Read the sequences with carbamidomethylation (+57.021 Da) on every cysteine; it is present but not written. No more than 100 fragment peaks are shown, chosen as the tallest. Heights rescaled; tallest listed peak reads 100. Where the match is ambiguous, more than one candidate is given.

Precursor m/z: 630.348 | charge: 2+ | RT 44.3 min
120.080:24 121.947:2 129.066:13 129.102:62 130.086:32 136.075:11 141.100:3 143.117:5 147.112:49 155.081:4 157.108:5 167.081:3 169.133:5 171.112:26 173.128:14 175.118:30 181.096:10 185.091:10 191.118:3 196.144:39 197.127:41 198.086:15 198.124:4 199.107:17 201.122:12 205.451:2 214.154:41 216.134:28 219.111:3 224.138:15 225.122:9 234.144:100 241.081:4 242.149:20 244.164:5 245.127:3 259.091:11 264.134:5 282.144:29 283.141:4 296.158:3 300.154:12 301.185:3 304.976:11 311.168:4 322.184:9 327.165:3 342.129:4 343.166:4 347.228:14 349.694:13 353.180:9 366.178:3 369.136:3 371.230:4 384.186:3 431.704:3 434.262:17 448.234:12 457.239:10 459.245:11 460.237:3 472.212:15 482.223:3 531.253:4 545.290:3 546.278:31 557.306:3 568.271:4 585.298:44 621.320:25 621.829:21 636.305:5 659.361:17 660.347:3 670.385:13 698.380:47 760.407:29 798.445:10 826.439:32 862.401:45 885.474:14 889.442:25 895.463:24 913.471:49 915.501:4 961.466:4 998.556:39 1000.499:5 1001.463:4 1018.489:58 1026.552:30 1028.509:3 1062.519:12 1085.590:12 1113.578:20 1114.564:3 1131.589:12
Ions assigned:
147.112	y1
234.144	y2
347.228	y3
434.262	y4
472.212	b4
585.298	b5
698.380	b6
349.694	b6^2
826.439	b7
913.471	b8
457.239	b8^2
1026.552	b9
1113.578	b10
129.102	y1-H2O
130.086	y1-NH3
216.134	y2-H2O
545.290	y5-NH3
1085.590	y10-H2O
568.271	b5-NH3
895.463	b8-H2O
448.234	b8-H2O^2
557.306	a5
670.385	a6
798.445	a7
885.474	a8
998.556	a9
621.829	precursor-NH3^2
Peptide candidates: {"RGEELLQSLSK": "almost certain, 99%"}
Formula: C53H94N16O19
Calculated mass: 1258.6881 Da
Explained intensity: 46%
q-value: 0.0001
Source protein: Stalled ribosome sensor GCN1 (Gcn1, E9PVA8)
Neutral mass: 1258.681 Da
Order not shown by the fragments: R1-E4
Apparently also in the isolation window: QIEETLSHFR (2+, m/z 630.32): y1 175.118, b2 242.149, y2 322.184, y3 459.245, y4 546.278, y5 659.361, y6 760.407, y8 1018.489

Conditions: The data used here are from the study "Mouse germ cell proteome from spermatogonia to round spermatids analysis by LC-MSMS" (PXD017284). Sample origin: Mus musculus. Experimental condition: material: male germ cells; fraction: fraction 2. Proteolysis: trypsin. Tandem mass spectra were obtained on Q Exactive HF by means of HCD fragmentation.